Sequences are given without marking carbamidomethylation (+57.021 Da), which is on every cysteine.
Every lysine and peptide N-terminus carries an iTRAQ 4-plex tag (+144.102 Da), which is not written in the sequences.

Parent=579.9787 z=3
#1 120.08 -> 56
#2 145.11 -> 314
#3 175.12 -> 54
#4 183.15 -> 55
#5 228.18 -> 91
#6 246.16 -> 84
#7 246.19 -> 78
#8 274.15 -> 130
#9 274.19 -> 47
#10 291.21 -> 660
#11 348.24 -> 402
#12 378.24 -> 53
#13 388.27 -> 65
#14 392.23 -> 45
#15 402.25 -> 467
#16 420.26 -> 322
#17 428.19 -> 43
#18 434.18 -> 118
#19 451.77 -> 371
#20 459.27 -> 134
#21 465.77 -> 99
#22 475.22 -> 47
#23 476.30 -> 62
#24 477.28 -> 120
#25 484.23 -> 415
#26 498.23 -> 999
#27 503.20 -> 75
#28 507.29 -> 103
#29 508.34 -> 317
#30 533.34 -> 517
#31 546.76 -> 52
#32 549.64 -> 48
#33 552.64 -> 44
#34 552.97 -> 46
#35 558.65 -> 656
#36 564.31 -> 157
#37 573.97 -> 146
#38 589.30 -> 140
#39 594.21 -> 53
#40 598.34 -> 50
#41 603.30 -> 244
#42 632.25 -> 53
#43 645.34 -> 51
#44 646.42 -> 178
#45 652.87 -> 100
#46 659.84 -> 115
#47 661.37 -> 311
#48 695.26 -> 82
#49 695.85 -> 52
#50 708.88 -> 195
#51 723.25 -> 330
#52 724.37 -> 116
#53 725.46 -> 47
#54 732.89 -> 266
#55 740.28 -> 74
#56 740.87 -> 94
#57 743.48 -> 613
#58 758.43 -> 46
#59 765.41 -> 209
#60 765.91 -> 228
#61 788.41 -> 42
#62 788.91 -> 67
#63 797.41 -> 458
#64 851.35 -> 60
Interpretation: ECCEKPLLEK (99%)
Molecular formula: C66[13C]9H128N17[15N]3O22S2
Intensity explained: 54%
Bonds covered: 9 of 9
Protein: Albumin (ALB, P02768)
Location: 301-310
Observed mass: 1736.914 Da
Peaks accounted for: cleaved tag 145.11; a1 246.16; b1 274.15; y1-NH3 274.19; y1 291.21; y2-H2O 402.25; y2 420.26; b2 434.18; b5^2 498.23; y6^2 508.34; y3 533.34; b6^2 546.76; p-H2O^3 573.97; b3 594.21; b7^2 603.30; y4 646.42; y8^2 652.87; b8^2 659.84; a4 695.26; b4 723.25; b9^2 724.37; y5-H2O 725.46; y9^2 732.89; y5 743.48

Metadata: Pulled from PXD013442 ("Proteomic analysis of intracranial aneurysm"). The specimen is from Homo sapiens. Sample conditions: material: brain vessel tissue; groups in itraq mix: control and three intracranial aneurysm subgroups (pooled). Protease used: trypsin. Acquisition details: instrument LTQ Orbitrap, fragmentation HCD.